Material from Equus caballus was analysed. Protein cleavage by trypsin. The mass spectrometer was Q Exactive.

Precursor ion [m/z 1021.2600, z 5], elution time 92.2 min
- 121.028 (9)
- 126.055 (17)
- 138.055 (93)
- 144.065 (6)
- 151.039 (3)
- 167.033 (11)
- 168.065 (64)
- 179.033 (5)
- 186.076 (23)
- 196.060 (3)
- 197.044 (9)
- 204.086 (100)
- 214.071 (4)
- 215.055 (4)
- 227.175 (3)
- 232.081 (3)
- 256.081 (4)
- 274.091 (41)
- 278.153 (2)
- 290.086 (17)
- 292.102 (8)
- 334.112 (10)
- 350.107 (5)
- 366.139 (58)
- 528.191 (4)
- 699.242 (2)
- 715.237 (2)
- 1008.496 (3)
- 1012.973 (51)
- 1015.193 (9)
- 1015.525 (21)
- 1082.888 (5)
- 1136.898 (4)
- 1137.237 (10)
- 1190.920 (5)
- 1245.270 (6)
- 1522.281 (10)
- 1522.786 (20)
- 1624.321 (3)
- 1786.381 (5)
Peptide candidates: no reliable match